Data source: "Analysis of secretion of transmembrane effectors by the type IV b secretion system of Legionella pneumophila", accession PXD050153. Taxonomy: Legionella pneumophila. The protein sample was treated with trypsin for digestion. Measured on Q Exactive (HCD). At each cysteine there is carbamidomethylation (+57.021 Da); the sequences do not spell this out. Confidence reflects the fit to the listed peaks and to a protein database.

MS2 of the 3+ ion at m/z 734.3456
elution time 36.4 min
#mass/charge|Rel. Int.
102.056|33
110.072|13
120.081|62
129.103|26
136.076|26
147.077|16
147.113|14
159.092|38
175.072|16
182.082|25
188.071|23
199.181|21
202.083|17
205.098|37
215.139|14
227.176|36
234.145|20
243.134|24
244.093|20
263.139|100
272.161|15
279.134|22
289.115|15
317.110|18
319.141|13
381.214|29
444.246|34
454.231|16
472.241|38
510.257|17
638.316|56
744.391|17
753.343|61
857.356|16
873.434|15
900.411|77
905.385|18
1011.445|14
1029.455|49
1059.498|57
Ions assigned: 147.113 -> y1+ +K, 234.145 -> y2+ +S, 381.214 -> y3+ +F, 510.257 -> y4+ +E, 638.316 -> y6+ +GA, 753.343 -> y7+ +D, 900.411 -> y8+ +F, 1029.455 -> y9+ +E, 175.072 -> b2+ +SS, 289.115 -> b3+ +N, 744.391 -> b7+, 873.434 -> b8+ +E, 1059.498 -> b10+ +GE, 129.103 -> y1-H2O+, 1011.445 -> y9-H2O+, 147.077 -> a2+, 202.083 -> int(SN), 215.139 -> int(EI-CO), 243.134 -> int(EI), 244.093 -> int(DGA), 472.241 -> int(DKVE), 102.056 -> imm E, 120.081 -> imm F
Candidates, best first:
* SSNLDKVEGEIEFDGAEFSK, probability 0.99
Mods: none | Elemental formula: C95H145N23O37 | Mass error: -1.0 ppm | Explained intensity: 60% | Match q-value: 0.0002 | Termini: one end was not made by the enzyme